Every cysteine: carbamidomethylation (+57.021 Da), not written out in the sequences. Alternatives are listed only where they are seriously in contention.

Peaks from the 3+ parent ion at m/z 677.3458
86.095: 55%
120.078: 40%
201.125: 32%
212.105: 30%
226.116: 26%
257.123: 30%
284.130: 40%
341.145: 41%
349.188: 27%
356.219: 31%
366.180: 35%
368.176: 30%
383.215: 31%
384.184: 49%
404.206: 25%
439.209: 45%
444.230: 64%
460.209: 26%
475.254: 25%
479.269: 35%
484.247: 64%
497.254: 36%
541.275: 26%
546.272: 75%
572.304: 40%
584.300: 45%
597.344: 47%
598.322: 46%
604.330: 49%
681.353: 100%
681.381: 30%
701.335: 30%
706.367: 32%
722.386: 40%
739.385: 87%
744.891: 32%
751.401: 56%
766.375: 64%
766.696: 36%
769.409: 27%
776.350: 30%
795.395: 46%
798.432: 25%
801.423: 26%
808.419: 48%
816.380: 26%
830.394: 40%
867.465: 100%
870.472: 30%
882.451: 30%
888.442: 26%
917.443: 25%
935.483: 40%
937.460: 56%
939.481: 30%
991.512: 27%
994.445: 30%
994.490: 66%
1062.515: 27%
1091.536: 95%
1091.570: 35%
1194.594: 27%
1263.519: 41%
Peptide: TGPQLLELSPGEGFSIQEK (0.90)
PTMs: none
Calculated mass: 2029.0368 Da
Organism: Homo sapiens
Neutral mass: 2029.016 Da
Order not shown by the fragments: T1-Q4, L5-S9, S15-K19
Explained peaks:
| m/z | ion |
|---|---|
| 86.10 | immonium L/I |
| 341.15 | PGEG internal |
| 356.22 | LLE internal |
| 366.18 | b4-H2O |
| 384.18 | b4 |
| 546.27 | y10²⁺ |
| 604.33 | y5 |
| 751.40 | y6 |
| 808.42 | y7 |
| 937.46 | y8 |
| 994.49 | y9 |
| 1091.54 | y10 |

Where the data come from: This sample is of Homo sapiens origin. The digest was prepared with trypsin. Analysis was carried out on TripleTOF 5600.